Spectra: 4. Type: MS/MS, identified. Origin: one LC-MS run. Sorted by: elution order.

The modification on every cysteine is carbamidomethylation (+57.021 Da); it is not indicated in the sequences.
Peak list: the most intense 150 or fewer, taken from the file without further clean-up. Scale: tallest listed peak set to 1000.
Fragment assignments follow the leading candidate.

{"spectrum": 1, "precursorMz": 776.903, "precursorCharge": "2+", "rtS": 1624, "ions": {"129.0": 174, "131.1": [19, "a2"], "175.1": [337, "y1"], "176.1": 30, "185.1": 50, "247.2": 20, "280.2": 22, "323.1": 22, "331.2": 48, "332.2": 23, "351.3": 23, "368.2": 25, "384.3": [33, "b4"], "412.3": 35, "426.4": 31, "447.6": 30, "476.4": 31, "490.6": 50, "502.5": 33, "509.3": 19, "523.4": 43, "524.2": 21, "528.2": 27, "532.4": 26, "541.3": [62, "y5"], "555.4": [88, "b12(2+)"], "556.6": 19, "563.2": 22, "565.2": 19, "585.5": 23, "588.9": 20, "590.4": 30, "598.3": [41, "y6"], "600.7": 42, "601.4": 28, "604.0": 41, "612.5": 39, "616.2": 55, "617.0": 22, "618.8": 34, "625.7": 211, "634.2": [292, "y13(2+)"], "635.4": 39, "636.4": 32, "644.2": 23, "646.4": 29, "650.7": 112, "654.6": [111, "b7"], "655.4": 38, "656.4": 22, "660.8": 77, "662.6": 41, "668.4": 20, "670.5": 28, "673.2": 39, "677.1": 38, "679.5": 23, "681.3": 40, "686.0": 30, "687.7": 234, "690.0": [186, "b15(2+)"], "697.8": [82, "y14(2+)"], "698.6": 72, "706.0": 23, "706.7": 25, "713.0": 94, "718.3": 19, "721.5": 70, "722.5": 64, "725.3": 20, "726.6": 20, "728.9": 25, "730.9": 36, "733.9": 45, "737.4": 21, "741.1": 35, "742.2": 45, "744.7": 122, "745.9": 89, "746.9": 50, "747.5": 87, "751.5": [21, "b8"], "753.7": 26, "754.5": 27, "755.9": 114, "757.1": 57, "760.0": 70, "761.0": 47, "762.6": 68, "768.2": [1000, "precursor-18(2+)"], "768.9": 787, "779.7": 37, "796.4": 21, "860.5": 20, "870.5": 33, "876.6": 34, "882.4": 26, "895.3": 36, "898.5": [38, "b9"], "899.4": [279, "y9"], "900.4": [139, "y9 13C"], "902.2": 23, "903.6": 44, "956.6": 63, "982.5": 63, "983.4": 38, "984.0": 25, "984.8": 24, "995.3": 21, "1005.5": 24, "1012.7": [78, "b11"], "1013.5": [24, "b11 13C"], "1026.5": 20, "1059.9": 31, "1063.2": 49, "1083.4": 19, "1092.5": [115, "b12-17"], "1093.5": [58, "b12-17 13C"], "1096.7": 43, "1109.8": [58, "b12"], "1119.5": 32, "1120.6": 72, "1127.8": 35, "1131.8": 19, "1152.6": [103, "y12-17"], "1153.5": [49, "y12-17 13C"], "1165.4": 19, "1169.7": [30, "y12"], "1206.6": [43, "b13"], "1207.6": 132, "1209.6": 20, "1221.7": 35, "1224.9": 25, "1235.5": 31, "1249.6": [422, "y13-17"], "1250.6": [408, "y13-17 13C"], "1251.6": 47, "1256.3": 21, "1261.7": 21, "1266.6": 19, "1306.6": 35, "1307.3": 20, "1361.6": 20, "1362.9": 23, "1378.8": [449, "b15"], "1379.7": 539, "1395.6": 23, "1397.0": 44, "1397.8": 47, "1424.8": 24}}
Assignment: SAKPGGRPFGGPPGDR (prob. 0.99)
Elemental formula: C67H105N23O20
Cleavages seen: 11 of 15
Order taken from the database: S1-A2, G5-R7, G14-D15

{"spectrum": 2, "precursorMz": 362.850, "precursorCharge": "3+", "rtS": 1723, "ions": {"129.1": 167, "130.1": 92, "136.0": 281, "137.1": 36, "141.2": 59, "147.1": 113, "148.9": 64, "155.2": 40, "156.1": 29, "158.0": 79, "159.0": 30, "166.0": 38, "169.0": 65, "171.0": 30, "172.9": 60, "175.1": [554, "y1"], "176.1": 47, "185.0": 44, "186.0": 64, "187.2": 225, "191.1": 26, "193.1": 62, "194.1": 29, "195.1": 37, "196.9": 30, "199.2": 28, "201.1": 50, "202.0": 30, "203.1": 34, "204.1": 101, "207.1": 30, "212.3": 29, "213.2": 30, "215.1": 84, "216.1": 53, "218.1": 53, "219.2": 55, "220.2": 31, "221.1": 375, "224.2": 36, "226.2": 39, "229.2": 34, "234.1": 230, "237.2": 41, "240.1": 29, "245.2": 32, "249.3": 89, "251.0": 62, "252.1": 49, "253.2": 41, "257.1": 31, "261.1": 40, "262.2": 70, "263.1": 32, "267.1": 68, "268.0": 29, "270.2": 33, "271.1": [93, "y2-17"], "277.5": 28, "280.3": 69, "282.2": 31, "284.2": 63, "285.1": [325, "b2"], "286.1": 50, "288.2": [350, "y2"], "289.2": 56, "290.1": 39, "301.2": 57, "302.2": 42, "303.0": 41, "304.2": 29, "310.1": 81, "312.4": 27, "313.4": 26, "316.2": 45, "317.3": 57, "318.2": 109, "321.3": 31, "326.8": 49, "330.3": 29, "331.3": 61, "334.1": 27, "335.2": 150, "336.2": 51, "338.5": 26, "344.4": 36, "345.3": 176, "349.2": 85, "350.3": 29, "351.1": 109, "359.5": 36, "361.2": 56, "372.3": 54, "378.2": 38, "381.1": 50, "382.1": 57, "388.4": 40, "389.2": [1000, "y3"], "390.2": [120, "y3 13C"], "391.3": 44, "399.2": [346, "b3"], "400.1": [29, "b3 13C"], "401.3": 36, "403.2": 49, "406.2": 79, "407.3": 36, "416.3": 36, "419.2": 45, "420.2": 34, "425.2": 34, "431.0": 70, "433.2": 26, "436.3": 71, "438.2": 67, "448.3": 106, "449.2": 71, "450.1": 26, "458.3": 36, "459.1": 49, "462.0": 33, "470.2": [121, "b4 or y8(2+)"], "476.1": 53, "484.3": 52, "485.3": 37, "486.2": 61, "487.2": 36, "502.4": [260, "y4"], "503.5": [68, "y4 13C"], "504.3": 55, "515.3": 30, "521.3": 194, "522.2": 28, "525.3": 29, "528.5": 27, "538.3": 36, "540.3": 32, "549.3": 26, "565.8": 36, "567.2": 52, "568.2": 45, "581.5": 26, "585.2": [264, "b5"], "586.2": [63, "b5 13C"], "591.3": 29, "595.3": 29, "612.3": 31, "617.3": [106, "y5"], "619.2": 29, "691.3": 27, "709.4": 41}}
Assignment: M[+15.9949]HNADITLR (prob. 0.99)
Elemental formula: C44H75N15O15S
Cleavages seen: 7 of 8
Order taken from the database: M1-H2

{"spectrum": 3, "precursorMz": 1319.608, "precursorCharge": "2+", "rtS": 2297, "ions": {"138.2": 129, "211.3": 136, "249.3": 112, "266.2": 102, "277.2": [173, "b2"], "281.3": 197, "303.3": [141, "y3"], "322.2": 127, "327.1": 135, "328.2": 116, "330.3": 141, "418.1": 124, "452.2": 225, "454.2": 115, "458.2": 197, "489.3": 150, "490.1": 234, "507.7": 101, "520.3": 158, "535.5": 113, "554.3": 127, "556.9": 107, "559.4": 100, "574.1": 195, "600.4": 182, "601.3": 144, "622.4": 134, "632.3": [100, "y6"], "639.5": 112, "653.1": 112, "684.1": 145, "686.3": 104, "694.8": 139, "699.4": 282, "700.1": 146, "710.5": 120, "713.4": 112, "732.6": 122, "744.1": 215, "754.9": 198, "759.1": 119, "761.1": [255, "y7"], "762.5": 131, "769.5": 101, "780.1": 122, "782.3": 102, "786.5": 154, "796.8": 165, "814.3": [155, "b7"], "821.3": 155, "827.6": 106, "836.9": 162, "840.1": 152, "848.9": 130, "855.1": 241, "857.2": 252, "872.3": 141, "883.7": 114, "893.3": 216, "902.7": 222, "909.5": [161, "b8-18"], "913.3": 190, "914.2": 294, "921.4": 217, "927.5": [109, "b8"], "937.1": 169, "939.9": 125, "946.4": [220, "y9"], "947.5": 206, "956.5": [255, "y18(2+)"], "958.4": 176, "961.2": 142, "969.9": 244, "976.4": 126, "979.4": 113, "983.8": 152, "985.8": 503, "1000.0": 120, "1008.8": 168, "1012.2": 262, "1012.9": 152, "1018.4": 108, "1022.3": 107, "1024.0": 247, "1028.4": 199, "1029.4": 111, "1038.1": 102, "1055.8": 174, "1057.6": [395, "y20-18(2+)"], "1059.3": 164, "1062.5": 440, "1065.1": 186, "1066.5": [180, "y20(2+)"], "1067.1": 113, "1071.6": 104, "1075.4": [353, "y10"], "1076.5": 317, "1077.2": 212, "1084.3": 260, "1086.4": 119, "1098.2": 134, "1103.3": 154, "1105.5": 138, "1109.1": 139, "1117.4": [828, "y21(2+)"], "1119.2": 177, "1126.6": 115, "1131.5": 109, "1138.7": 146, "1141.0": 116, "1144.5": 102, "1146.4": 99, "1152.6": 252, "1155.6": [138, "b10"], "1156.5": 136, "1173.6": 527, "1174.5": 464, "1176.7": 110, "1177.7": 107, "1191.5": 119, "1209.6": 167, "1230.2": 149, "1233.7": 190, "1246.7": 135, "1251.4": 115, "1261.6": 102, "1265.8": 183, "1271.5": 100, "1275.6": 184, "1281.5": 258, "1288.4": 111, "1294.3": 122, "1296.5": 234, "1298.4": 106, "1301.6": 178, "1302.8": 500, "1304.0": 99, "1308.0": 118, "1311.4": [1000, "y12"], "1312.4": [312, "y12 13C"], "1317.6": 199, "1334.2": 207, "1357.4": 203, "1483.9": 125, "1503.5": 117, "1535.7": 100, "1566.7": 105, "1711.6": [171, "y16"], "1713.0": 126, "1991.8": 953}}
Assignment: YIETYGSLNNGDHVENAEESLAGR (prob. 0.99)
Elemental formula: C111H168N32O43
Cleavages seen: 13 of 23
Order taken from the database: Y1-I2, Y5-G6, G11-D12, H13-V14, N16-A17, E19-L21, A22-R24

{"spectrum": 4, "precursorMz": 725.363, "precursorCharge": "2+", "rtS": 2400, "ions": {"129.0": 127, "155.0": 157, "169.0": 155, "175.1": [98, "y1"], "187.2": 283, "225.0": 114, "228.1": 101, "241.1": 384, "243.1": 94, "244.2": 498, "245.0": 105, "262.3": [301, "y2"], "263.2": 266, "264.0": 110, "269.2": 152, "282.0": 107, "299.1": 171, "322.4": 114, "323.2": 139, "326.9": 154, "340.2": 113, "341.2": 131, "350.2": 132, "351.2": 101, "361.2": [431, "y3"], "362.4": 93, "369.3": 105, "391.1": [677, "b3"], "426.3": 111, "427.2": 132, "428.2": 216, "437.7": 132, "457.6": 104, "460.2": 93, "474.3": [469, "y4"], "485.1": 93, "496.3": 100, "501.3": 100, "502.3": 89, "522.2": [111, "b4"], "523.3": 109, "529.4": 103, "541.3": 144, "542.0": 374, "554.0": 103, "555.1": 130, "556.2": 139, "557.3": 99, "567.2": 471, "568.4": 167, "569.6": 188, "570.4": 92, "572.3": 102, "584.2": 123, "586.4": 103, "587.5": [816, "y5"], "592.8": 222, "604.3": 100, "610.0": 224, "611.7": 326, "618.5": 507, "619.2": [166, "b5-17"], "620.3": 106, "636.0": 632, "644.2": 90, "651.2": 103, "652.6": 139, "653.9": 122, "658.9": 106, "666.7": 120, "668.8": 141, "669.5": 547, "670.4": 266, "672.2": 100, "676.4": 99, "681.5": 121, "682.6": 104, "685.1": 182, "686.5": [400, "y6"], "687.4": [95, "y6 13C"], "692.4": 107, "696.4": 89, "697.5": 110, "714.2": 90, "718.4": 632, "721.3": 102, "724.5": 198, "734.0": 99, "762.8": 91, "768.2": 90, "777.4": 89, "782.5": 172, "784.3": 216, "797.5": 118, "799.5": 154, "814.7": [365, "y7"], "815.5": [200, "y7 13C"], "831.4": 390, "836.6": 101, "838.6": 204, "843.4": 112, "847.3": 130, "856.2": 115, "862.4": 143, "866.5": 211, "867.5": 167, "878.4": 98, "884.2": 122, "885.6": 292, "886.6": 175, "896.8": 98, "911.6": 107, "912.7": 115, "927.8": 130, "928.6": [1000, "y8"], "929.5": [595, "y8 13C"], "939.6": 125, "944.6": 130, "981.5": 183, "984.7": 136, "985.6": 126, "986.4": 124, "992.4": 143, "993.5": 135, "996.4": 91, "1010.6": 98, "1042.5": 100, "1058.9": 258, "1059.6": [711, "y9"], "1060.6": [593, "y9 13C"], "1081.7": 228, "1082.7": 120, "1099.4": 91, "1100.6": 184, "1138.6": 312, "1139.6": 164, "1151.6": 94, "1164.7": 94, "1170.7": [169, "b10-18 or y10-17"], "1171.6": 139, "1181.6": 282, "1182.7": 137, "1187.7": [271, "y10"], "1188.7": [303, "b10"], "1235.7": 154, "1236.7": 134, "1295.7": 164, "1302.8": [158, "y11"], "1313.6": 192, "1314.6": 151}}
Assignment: M[+15.9949]DQMNQVLIVSR (prob. 0.99)
Elemental formula: C59H104N18O20S2
Cleavages seen: 11 of 11
Order taken from the database: none

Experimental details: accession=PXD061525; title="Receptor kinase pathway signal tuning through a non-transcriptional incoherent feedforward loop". Sample origin: Arabidopsis thaliana. The study asks how CLE45 peptide signalling through the receptor kinase BAM3 regulates its downstream effector MAKR5 in Arabidopsis vascular development. MAKR5-GFP was immunoprecipitated from wild-type or bam3-2 backgrounds after mock or CLE45 treatment in three experiments (roots, seedlings, VISUAL-assay cotyledons). Interactors and MAKR5 phosphorylation were analysed by LC-MS/MS. Sample conditions: treatment: CLE45 peptide; material: roots; dose: 20 nM; time: 3 h treatment; extract: anti-GFP immunoprecipitate, gel lane 15-250 kDa. Protein digestion was performed with trypsin. Instrument = Orbitrap Fusion. The fragment scans are low resolution (about ±0.5 m/z).